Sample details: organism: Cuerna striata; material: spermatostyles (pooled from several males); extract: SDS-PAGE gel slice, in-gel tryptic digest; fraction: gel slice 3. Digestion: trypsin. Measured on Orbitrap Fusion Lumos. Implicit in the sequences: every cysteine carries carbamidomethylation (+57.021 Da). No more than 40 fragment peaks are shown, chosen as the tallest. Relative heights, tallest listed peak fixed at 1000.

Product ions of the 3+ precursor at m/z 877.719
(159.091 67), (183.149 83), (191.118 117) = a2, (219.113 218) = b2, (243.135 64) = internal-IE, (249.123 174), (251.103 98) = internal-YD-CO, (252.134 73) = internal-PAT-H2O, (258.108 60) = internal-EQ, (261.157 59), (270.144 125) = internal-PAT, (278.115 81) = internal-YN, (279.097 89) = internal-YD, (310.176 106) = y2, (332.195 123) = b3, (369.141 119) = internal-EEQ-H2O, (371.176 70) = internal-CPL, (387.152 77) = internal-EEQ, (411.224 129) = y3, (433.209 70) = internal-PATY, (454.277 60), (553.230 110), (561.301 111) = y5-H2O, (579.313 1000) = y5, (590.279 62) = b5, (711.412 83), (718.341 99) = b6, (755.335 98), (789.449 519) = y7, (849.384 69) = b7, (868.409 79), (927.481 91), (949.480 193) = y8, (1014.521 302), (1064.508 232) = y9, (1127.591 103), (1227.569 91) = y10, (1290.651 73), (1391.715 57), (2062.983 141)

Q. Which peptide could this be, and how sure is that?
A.
- AFIEEQMYDYNYDCPLPATYK (confidence 0.99)

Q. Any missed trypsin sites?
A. None were missed.

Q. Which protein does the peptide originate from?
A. Malic enzyme (g.35329, A0A1B6FNU9, Cuerna arida), residues 365 to 385.

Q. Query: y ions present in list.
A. y2, y3, y5, y7, y8, y9 and y10.